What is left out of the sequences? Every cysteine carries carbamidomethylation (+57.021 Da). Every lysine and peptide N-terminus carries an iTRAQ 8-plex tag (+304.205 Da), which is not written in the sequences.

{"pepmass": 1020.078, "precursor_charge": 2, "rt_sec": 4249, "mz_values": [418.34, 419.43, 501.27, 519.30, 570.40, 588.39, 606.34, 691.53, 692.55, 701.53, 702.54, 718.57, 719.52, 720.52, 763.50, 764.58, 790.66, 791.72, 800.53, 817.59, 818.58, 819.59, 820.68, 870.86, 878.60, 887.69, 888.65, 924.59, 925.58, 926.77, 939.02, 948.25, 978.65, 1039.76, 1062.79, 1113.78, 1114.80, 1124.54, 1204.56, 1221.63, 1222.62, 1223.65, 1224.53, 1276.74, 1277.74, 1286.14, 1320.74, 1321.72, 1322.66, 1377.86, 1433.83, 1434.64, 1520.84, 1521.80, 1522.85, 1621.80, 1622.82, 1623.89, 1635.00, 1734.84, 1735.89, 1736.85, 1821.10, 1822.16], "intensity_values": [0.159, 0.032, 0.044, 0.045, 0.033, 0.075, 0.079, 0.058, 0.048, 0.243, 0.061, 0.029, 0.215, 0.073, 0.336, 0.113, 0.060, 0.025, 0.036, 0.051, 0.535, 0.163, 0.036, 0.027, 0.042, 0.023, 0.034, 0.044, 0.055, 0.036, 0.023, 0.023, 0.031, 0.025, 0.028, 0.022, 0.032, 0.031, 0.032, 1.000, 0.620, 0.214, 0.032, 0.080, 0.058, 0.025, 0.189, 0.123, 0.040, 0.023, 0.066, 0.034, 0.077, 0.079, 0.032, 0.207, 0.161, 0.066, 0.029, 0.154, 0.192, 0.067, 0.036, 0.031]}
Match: LTSLVPFVDAFQLER (confident)
Mods: only the fixed ones | Molecular formula: C88[13C]7H151N22[15N]O26 | Calculated mass: 2038.1406 Da | Share of listed intensity explained: 81% | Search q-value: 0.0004 | From protein: Eukaryotic translation initiation factor 3 subunit A (Eif3a, Q1JU68) | Protein positions: 455-469 | Measured neutral mass: 2038.141 Da
Matched peaks:
- 418.34: b1
- 419.43: b1 isotope
- 501.27: b2-H2O
- 519.30: b2
- 588.39: b3-H2O
- 606.34: b3
- 691.53: a4
- 701.53: b4-H2O
- 702.54: b4-H2O isotope
- 719.52: b4
- 720.52: b4 isotope
- 763.50: y6
- 764.58: y6 isotope
- 790.66: a5
- 800.53: b5-H2O
- 818.58: b5
- 819.59: b5 isotope
- 878.60: y7
- 887.69: a6
- 1062.79: b7
- 1124.54: y9
- 1204.56: y10-NH3
- 1221.63: y10
- 1222.62: y10 isotope
- 1276.74: b9
- 1277.74: b9 isotope
- 1320.74: y11
- 1321.72: y11 isotope
- 1433.83: y12
- 1434.64: y12 isotope
- 1520.84: y13
- 1521.80: y13 isotope
- 1621.80: y14
- 1622.82: y14 isotope
- 1735.89: b13
- 1736.85: b13 isotope

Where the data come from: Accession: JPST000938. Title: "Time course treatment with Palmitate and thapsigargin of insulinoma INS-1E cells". Sample from Rattus rattus. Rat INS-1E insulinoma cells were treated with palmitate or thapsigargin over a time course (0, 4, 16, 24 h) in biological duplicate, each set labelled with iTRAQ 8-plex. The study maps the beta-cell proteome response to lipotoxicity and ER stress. The sample: material: INS-1E insulinoma cells; strain: INS-1E. enzyme=trypsin. Note that the data were acquired on LTQ Orbitrap Velos with CID fragmentation. MS2 resolution: low (0.5 m/z tolerance).